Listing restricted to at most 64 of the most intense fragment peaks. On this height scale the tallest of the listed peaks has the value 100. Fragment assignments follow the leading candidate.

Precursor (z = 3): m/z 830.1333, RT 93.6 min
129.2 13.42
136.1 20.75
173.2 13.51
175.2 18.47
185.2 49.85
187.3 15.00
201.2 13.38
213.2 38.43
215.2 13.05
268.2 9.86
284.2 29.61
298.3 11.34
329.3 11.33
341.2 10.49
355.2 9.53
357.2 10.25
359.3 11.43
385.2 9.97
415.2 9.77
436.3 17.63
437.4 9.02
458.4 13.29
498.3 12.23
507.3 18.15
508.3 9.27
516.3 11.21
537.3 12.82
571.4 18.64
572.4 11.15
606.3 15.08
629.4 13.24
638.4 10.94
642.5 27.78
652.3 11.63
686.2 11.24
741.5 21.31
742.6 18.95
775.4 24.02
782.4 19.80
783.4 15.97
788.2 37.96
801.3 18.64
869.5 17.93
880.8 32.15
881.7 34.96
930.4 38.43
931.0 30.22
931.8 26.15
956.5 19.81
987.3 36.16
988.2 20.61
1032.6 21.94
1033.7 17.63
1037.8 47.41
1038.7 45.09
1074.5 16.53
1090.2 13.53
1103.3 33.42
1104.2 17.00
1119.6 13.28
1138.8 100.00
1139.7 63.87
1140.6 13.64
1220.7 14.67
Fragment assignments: 1138.8 is y22^2; 185.2 is a2; 1037.8 is y20^2; 213.2 is b2; 930.4 is y18^2; 788.2 is y15^2; 987.3 is y19^2; 1103.3 is y21^2; 880.8 is y17^2; 284.2 is b3; 642.5 is y6; 1032.6 is y10; 741.5 is y7; 571.4 is y5; 175.2 is y1; 1033.7 is y10 iso1; 1220.7 is y12; 458.4 is y4; 1119.6 is y11; 629.4 is b6; 498.3 is b5-18; 359.3 is y3; 516.3 is b5; 341.2 is y3-18; 415.2 is b4
Best hit: LVAMTIVGEPEKTSGSFVALVLAR (firm)
Chemical formula: C112H190N28O33S | Calculated monoisotopic mass: 2487.3771 Da | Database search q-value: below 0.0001 | From protein: Cytoplasmic dynein 2 intermediate chain 1 (Dync2i1, Q8C761) | Residues: 945-968 | Species: Mus musculus | Neutral mass: 2487.378 Da

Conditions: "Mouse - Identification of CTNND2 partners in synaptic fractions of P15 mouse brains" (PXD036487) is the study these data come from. The sample was taken from Mus musculus. The study seeks binding partners of the synaptic protein CTNND2 (delta-catenin) in developing synapses. Synaptic membrane fractions from postnatal day 15 mouse brains were immunoprecipitated with an anti-CTNND2 antibody or control rabbit IgG, and the bound proteins were identified by LC-MS/MS. Brain subcellular fractionation gave CHAPS-solubilised synaptic membranes; co-IP used anti-CTNND2 or IgG cross-linked to protein G magnetic beads; on-bead trypsin/LysC digestion; C18 StageTip desalting; LC-MS/MS on an Orbitrap Fusion. Sample details: strain: Swiss; material: brain synaptic membrane fraction; time: postnatal day 15. Proteins were digested with trypsin. For these measurements the instrument was Orbitrap Fusion and fragmentation was done by HCD. Low-resolution MS/MS; allow 0.5 m/z on fragment masses.